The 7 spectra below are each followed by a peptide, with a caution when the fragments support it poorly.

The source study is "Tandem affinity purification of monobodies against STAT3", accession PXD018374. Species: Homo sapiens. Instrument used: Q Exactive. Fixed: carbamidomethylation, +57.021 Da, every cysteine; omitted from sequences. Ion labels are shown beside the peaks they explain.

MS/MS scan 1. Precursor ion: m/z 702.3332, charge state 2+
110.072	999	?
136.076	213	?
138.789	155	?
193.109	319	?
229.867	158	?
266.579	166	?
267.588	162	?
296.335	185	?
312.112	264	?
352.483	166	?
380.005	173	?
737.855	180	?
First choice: unknown

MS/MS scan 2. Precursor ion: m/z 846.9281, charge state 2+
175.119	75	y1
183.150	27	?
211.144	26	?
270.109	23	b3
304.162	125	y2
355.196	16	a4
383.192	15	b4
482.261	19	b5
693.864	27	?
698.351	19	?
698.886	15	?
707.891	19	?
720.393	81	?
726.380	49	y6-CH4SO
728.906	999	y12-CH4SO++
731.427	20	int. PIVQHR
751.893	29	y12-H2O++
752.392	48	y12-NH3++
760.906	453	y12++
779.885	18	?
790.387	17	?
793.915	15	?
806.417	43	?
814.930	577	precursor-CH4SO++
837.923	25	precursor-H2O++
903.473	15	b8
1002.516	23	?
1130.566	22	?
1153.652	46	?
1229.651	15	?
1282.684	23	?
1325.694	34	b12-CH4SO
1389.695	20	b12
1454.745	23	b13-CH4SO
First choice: GDPIVQHRPM(ox)LEER [99%]
Formula: C71H117N23O23S

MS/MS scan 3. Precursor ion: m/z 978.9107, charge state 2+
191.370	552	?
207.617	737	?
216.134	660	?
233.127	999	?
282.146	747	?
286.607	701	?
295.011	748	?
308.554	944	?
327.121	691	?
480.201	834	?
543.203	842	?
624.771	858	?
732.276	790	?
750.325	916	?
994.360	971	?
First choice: no reliable match

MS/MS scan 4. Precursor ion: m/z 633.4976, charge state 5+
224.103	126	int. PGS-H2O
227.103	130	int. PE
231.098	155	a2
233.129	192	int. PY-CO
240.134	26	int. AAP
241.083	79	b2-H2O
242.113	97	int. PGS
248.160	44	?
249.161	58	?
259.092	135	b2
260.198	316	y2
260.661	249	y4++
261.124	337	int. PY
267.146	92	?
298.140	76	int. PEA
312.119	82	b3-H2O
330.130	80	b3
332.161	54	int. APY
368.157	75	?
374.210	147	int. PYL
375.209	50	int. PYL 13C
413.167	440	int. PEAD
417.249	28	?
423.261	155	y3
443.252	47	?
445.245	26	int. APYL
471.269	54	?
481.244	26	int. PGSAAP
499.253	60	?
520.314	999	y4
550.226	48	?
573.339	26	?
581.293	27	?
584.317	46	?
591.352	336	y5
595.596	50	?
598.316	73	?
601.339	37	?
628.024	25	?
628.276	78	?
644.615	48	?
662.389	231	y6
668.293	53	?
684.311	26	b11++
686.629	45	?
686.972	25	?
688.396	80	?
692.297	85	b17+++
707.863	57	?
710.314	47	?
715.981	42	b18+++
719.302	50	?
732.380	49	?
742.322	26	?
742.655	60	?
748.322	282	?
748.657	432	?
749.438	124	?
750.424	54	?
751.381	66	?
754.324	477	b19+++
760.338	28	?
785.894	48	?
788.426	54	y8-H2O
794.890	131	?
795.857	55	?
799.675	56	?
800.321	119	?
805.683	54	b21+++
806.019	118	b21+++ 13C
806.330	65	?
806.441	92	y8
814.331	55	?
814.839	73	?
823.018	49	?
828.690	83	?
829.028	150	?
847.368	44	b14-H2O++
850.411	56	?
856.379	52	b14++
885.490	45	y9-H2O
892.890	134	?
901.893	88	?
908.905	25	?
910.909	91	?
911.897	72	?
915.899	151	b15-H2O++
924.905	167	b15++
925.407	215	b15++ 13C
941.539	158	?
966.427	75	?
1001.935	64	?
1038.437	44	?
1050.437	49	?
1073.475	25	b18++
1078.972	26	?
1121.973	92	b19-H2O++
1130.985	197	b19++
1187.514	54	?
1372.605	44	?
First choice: EEAFGKYCRPESQEHPEADPGSAAPYLK [99%]
Formula: C138H203N37O47S

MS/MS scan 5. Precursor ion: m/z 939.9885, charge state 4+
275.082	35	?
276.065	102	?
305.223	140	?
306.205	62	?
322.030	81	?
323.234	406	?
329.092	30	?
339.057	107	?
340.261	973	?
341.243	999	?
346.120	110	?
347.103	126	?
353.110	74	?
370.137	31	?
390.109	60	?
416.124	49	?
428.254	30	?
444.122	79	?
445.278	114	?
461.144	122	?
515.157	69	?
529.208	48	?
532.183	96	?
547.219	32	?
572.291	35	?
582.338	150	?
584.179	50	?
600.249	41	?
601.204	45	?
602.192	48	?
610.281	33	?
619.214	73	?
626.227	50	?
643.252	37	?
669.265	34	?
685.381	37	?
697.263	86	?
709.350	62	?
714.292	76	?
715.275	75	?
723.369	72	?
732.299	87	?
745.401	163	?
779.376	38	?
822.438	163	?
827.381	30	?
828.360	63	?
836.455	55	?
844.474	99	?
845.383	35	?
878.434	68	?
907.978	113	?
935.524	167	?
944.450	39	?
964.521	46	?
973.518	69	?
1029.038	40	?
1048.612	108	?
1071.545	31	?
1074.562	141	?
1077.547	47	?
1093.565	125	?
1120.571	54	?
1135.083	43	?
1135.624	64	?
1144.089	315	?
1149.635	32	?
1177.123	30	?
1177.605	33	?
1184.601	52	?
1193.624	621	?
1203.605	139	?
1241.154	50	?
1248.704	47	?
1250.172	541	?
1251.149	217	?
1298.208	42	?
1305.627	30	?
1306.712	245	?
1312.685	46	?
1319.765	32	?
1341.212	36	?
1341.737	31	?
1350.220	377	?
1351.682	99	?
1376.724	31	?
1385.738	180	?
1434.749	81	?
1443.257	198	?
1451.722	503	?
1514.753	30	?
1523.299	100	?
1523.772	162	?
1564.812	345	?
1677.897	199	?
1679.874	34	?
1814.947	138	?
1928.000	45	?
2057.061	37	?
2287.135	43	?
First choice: no reliable match

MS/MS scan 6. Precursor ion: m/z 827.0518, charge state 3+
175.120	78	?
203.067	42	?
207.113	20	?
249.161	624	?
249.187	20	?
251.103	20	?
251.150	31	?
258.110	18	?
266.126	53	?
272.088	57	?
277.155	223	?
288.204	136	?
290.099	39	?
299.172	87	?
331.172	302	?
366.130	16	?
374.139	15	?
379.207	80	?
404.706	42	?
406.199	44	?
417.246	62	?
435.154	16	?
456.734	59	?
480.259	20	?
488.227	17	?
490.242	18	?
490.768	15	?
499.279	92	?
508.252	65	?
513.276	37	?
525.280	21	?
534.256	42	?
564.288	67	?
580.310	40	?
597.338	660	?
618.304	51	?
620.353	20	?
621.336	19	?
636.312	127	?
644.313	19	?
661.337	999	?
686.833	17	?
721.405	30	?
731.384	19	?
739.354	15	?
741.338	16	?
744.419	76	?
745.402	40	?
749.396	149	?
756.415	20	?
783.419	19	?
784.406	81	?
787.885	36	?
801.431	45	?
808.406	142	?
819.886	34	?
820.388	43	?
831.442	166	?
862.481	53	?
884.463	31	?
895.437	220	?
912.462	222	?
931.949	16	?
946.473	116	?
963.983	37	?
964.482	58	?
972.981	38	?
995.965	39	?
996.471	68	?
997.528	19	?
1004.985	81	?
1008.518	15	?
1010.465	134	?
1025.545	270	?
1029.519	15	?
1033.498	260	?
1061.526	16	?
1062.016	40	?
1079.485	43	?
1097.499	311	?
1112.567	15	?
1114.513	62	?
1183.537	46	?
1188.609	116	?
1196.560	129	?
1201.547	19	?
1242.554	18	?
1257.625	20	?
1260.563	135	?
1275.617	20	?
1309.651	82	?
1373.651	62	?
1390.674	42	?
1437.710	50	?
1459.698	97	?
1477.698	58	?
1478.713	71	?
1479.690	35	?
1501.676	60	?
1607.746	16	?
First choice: unassigned

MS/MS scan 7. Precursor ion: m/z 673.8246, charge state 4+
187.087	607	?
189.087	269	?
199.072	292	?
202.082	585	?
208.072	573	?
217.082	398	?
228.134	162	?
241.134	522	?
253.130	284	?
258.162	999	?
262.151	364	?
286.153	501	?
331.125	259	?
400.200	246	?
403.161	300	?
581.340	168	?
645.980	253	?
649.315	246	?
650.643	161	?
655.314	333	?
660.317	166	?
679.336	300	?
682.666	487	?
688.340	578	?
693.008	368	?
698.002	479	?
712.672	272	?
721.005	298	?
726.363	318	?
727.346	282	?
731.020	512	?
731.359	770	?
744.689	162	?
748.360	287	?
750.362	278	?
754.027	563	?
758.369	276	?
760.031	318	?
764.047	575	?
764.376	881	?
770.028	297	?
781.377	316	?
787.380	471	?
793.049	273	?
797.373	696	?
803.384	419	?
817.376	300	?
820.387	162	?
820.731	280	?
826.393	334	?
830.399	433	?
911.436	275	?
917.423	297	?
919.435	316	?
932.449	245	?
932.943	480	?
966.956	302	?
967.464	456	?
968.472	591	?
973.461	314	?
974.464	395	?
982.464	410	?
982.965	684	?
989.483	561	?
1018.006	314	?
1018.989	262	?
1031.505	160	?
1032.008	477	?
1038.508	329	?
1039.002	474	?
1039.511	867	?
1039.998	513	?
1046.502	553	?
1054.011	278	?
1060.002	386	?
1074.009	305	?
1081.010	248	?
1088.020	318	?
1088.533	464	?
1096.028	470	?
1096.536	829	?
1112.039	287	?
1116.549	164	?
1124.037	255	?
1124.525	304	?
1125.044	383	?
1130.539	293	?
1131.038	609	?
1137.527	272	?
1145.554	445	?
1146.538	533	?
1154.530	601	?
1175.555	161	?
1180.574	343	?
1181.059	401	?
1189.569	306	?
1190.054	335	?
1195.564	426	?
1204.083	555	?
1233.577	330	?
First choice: no confident match